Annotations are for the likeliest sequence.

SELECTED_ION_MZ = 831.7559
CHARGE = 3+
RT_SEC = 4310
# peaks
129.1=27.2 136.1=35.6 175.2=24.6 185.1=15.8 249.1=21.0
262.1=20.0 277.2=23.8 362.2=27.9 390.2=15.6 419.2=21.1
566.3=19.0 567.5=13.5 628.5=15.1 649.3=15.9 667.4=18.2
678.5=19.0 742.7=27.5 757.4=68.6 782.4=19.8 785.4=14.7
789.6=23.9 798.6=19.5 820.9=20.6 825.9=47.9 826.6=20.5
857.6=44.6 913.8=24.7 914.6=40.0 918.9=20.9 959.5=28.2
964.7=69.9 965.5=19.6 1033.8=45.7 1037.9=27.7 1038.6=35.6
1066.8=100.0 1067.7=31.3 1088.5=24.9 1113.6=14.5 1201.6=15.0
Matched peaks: 175.2 = y1 +R; 262.1 = y2 +S; 678.5 = y11^2; 742.7 = y12^2 +Q; 857.6 = y14^2 +TE; 913.8 = y15^2 +I; 964.7 = y16^2 +T; 1037.9 = y17^2 +F; 1066.8 = y18^2 +G; 757.4 = y19^3 +H; 362.2 = b3 +(-17.03)-QLH; 419.2 = b4 +G; 566.3 = b5 +F; 667.4 = b6 +T; 649.3 = b6-18; 825.9 = p-18^3
Top candidate: (-17.03)-QLHGFTITEQPFPLQREPESR [fairly high]
Mods: cyclisation to pyroglutamate on the N-terminus; Calculated mass: 2492.2448 Da; Precursor error: +0.4 ppm; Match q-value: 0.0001; Protein: Centrosomal protein of 55 kDa (Cep55, Q8BT07); Protein positions: 398-418; Protein's organism: Mus musculus; Neutral mass: 2492.246 Da; Residues the ladder does not order: Q1-L2, T8-E9, P11-E19

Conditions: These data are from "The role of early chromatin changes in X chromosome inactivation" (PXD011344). Sample: Mus musculus. Sample details: strain: TX1072 female embryonic stem cell line or derived clone; material: embryonic stem cell nuclear extract; extract: anti-FLAG immunoprecipitation, on-bead digest. The protease used was trypsin. The mass spectrometer used was Orbitrap Fusion, with HCD as the fragmentation method. Fragment tolerance: 0.5 m/z.